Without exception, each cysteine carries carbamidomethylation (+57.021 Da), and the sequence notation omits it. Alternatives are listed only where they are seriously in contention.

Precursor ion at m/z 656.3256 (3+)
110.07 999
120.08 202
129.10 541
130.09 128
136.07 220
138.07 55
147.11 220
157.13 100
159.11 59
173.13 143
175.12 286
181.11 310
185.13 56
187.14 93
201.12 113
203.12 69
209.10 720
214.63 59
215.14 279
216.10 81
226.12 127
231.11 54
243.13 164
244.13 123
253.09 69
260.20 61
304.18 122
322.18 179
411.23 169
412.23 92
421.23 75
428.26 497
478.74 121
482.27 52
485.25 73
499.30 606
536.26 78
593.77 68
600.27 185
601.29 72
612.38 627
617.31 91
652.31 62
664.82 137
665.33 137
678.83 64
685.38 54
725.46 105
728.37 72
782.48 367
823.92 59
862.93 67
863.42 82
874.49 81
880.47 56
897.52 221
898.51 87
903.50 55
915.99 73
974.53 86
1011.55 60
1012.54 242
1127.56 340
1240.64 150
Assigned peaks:
y1 +K	147.11
y2 +I	260.20
y8	874.49
y9 +H	1011.55
y15++	862.93
b2 +LE	243.13
y1-H2O	129.10
y1-NH3	130.09
a2	215.14
imm(H)	110.07
imm(F)	120.08
imm(Y)	136.07
Interpretation: LETNYSFTHSEPLSTIK (0.90)
Modifications: none
Calculated monoisotopic mass: 1965.9684 Da
Bonds covered: 5 of 16
Precursor neutral mass: 1965.955 Da
Order not shown by the fragments: L1-E2, T3-T8, S10-T15

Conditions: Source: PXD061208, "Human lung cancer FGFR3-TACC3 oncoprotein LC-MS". Biological source: Homo sapiens. RIPA lysis, anti-FLAG M2 bead immunoprecipitation, FASP trypsin digestion; nanoLC (C18, 60 min gradient) on Orbitrap Exploris 480 with FAIMS (-40/-60 V), DDA HCD, label-free. Proteins were cut into peptides with trypsin. Instrument: Orbitrap Exploris 480; fragmentation: HCD.